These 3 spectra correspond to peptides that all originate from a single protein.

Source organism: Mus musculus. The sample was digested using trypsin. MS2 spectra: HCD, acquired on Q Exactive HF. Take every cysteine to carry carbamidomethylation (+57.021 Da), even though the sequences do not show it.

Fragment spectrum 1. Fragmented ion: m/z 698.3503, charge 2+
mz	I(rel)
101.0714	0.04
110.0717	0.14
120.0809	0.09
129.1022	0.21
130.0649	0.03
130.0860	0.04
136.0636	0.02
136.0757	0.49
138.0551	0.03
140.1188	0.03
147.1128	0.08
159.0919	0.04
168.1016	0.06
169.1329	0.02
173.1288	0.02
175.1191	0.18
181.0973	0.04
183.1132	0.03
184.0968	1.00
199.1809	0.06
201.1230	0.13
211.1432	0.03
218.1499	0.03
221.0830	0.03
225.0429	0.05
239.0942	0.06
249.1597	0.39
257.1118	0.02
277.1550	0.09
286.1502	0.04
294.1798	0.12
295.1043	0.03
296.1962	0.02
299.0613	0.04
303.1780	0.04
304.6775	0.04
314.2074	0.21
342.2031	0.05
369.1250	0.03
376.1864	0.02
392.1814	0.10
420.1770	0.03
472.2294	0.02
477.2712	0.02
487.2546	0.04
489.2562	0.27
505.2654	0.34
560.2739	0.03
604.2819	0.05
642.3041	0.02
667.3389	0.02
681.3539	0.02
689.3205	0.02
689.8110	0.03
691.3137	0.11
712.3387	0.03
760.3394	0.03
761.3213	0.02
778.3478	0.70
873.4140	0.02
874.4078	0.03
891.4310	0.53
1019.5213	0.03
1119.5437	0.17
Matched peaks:
  175.1191 y1 +R
  303.1780 y2 +Q
  489.2562 y3 +W
  604.2819 y4 +D
  691.3137 y5 +S
  778.3478 y6 +S
  891.4310 y7 +I
  1119.5437 y8 +K(+100.02)
  560.2739 y8²⁺
  277.1550 b2 +LY
  505.2654 b3 +K(+100.02)
  286.1502 y2-NH3
  472.2294 y3-NH3
  760.3394 y6-H2O
  761.3213 y6-NH3
  873.4140 y7-H2O
  874.4078 y7-NH3
  487.2546 b3-H2O
  249.1597 a2
  477.2712 a3
  173.1288 IS-CO internal
  183.1132 IS-H2O internal
  201.1230 IS internal
  314.2074 K(+100.02)I-CO internal
  342.2031 K(+100.02)I internal
  392.1814 YK(+100.02) internal
  101.0714 imm. Q
  136.0757 imm. Y
  159.0919 imm. W
Rank 1: LYK(+100.02)ISSDWQR
ID confidence: very strong, 99%

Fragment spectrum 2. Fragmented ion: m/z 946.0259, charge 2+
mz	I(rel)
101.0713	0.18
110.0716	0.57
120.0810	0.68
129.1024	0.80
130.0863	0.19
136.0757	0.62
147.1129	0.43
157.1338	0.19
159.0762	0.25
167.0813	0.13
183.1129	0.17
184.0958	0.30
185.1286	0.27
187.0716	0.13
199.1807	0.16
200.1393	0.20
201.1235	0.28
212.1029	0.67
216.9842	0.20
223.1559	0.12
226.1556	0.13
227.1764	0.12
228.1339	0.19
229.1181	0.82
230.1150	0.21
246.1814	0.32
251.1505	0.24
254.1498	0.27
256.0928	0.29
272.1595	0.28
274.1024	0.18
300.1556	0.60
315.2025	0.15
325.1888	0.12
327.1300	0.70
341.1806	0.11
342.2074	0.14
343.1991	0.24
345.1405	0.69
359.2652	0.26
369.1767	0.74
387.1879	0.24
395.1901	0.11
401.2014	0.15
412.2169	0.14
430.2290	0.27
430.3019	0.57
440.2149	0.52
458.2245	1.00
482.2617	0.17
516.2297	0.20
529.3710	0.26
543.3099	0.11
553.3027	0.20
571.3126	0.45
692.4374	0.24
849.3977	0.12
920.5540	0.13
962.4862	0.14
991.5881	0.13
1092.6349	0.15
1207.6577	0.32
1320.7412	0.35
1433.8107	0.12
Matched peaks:
  147.1129 y1 +K
  246.1814 y2 +V
  359.2652 y3 +L
  430.3019 y4 +A
  529.3710 y5 +V
  692.4374 y6 +Y
  920.5540 y7 +K(+100.02)
  991.5881 y8 +A
  1092.6349 y9 +T
  1207.6577 y10 +D
  1320.7412 y11 +L
  229.1181 b2 +LD
  300.1556 b3 +A
  387.1879 b4 +S
  458.2245 b5 +A
  571.3126 b6 +I
  129.1024 y1-H2O
  130.0863 y1-NH3
  369.1767 b4-H2O
  440.2149 b5-H2O
  553.3027 b6-H2O
  201.1235 a2
  272.1595 a3
  430.2290 a5
  543.3099 a6
  157.1338 AI-CO internal
  159.0762 AS internal
  185.1286 AI internal
  187.0716 DA internal
  199.1807 IL-CO internal
  212.1029 ASA-H2O internal
  227.1764 IL internal
  230.1150 ASA internal
  256.0928 DAS-H2O internal
  274.1024 DAS internal
  343.1991 ASAI internal
  345.1405 DASA internal
  401.2014 TAK(+100.02) internal
  516.2297 DTAK(+100.02) internal
  136.0757 imm. Y
Rank 1: LDASAILDTAK(+100.02)YVALVK
ID confidence: very strong, 99%

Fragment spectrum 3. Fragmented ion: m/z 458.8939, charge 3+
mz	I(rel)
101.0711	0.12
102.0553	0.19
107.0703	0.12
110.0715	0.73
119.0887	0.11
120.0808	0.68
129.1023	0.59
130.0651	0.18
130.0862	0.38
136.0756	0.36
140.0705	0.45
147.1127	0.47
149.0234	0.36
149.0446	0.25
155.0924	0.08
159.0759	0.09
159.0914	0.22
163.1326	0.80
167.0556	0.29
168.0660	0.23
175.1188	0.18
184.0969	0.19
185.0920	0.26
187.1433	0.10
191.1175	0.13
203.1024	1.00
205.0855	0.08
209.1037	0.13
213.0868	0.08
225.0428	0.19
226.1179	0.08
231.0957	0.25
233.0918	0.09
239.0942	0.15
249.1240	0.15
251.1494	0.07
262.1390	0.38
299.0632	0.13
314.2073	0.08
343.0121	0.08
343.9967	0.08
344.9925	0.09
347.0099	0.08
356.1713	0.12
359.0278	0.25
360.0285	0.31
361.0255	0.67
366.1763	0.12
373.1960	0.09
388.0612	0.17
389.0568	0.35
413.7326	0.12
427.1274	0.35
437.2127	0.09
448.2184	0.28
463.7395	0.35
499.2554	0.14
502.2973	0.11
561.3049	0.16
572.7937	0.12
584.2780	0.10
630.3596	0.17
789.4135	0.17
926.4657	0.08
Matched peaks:
  147.1127 y1 +K
  262.1390 y2 +D
  448.2184 y3 +W
  561.3049 y4 +I
  789.4135 y5 +K(+100.02)
  926.4657 y6 +H
  463.7395 y6²⁺
  499.2554 y7²⁺ +A
  572.7937 y8²⁺ +F
  231.0957 b2 +TE
  129.1023 y1-H2O
  130.0862 y1-NH3
  213.0868 b2-H2O
  203.1024 a2
  356.1713 FAH internal
  437.2127 AHK(+100.02) internal
  584.2780 FAHK(+100.02) internal
  102.0553 imm. E
  110.0715 imm. H
  120.0808 imm. F
  159.0914 imm. W
Rank 1: TEFAHK(+100.02)IWDK
ID confidence: very strong, 99%

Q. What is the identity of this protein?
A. Leucine-rich PPR motif-containing protein, mitochondrial (Lrpprc, Q6PB66).

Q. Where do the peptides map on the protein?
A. TEFAHKIWDK (142-151), LDASAILDTAKYVALVK (739-755), LYKISSDWQR (963-972).

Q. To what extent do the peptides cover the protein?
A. A total of 37 of 1392 residues (3%).